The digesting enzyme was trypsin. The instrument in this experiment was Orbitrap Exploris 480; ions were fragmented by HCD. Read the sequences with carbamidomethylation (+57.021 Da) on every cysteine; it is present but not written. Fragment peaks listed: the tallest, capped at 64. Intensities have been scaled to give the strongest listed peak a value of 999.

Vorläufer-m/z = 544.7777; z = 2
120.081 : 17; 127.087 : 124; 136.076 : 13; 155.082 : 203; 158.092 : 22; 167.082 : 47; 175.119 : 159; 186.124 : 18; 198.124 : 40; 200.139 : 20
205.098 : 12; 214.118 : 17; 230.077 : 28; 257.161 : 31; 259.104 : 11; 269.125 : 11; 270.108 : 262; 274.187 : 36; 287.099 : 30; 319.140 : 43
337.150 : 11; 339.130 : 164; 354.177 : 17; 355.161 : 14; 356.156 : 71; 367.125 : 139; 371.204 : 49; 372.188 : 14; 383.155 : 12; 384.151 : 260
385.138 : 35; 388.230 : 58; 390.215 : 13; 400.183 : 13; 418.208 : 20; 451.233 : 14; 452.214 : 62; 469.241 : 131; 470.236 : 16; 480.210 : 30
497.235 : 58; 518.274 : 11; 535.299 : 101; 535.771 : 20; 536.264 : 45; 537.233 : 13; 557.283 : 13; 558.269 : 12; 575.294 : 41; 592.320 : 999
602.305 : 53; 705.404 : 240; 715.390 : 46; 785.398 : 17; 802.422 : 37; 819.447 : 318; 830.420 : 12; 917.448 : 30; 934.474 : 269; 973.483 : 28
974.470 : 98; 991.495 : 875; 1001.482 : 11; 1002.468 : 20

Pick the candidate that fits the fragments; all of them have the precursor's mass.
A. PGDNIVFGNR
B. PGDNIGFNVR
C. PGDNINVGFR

It's B: PGDNIGFNVR. b and y ion matches: 10 for A, 13 for B and 10 for C.

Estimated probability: 0.99
Peak annotations:
175.12,y1 +R
274.19,y2 +V
388.23,y3 +N
535.30,y4 +F
592.32,y5 +G
705.40,y6 +I
819.45,y7 +N
934.47,y8 +D
991.50,y9 +G
155.08,b2 +PG
270.11,b3 +D
384.15,b4 +N
497.24,b5 +I
158.09,y1-NH3
257.16,y2-NH3
371.20,y3-NH3
518.27,y4-NH3
575.29,y5-NH3
802.42,y7-NH3
917.45,y8-NH3
973.48,y9-H2O
974.47,y9-NH3
367.13,b4-NH3
480.21,b5-NH3
537.23,b6-NH3
127.09,a2
356.16,a4
469.24,a5
535.77,parent-H2O++
536.26,parent-NH3++
186.12,internal-NV-CO
205.10,internal-GF
214.12,internal-NV
230.08,internal-DN
287.10,internal-GDN
319.14,internal-GFN
400.18,internal-GDNI
418.21,internal-GFNV
120.08,imm. F